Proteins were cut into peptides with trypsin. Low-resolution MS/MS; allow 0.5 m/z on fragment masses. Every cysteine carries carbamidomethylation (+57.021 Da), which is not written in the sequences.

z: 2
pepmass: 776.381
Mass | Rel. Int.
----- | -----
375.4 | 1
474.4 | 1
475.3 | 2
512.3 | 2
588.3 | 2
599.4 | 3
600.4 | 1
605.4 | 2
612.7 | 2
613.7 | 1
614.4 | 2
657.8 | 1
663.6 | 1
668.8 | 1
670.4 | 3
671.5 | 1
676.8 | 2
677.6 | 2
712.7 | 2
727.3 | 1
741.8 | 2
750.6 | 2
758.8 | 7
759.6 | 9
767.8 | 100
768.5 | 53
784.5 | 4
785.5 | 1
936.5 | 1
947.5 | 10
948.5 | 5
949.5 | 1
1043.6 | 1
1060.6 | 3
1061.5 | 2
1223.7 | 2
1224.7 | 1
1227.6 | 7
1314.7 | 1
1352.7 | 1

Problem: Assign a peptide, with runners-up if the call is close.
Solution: QAEYIYNASHSIR, probability 99%

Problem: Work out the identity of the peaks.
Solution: y4+ 512.3, y5+ 599.4, y6+ 670.4, y7+ 784.5, y8+ 947.5, y9+ 1060.6, b5+ 605.4, b4-NH3+ 475.3, b5-NH3+ 588.3, prec-H2O++ 767.8, y5+ isotope 600.4, y6+ isotope 671.5, y7+ isotope 785.5, y8+ isotope 948.5, y9+ isotope 1061.5

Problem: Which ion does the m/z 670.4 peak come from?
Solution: You are looking at y6+ at m/z 670.4, which corresponds to the last 6 residues (ASHSIR), charge 1+.

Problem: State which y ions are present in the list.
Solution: y4, y5, y6, y7, y8 and y9.

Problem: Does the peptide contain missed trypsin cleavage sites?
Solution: No missed sites.

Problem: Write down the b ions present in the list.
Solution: b5.